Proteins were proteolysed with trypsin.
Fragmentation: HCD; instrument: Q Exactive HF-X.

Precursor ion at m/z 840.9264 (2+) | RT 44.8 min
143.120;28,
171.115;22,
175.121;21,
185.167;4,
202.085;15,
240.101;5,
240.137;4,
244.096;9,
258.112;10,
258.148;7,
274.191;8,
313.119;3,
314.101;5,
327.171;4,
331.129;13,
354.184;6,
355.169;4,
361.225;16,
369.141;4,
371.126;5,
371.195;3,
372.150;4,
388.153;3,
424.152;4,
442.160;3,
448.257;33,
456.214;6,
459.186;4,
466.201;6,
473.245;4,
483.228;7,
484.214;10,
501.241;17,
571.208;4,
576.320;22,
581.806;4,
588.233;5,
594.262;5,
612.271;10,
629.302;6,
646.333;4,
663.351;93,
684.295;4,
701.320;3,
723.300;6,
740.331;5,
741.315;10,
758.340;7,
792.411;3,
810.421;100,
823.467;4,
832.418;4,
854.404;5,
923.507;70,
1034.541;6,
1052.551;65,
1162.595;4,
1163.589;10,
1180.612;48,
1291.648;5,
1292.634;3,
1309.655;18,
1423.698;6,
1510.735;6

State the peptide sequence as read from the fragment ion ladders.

The neutral mass is 1679.838 Da for the 2+ precursor at m/z 840.9264.

In the y series, reading runs from the C-terminus and begins at water plus a proton (19.018):
y1 175.121: +156.103 = R
y2 274.191: +99.070 = V
y3 361.225: +87.034 = S
y4 448.257: +87.032 = S
y5 576.320: +128.063 = Q
y6 663.351: +87.031 = S
y7 810.421: +147.070 = F
y8 923.507: +113.086 = L/I
y9 1052.551: +129.044 = E
y10 1180.612: +128.061 = Q
y11 1309.655: +129.043 = E
y12 1423.698: +114.043 = N
y13 1510.735: +87.037 = S
Taking the last y ion from MH+ leaves 170.11 = a gap that may be A + V, or G + L/I (this step gives no order)

Starting from a proton (1.007), the b series reads from the N-terminus:
b2 171.115: +170.108 = a gap that may be A + V, or G + L/I (this step gives no order)
b3 258.148: +87.033 = S
b5 501.241: +243.093 = a gap that may be D + Q, or E + N, or G + W (this step gives no order)
b6 629.302: +128.061 = Q
b7 758.340: +129.038 = E

These steps get as far as [170.108 Da]SNEQELFSQSSVR, leaving the gaps open. L = Leu or Ile.

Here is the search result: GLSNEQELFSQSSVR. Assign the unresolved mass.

GL weighs 170.106, for the gap of 170.108.
The whole peptide comes to 1679.811 Da, against 1679.838 measured.

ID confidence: 0.99
Fragment assignments:
175.121	y1
274.191	y2
361.225	y3
448.257	y4
576.320	y5
663.351	y6
810.421	y7
923.507	y8
1052.551	y9
1180.612	y10
1309.655	y11
1423.698	y12
1510.735	y13
171.115	b2
258.148	b3
501.241	b5
629.302	b6
758.340	b7
792.411	y7-H2O
1034.541	y9-H2O
1162.595	y10-H2O
1163.589	y10-NH3
581.806	y10-H2O^2
1291.648	y11-H2O
1292.634	y11-NH3
240.137	b3-H2O
354.184	b4-H2O
355.169	b4-NH3
483.228	b5-H2O
484.214	b5-NH3
612.271	b6-NH3
740.331	b7-H2O
741.315	b7-NH3
854.404	b8-NH3
143.120	a2
473.245	a5
832.418	prec-NH3^2
202.085	int(SN)
240.101	int(EQ-H2O)
244.096	int(NE)
258.112	int(EQ)
313.119	int(SNE-H2O)
331.129	int(SNE)
371.195	int(QEL)
459.186	int(SNEQ)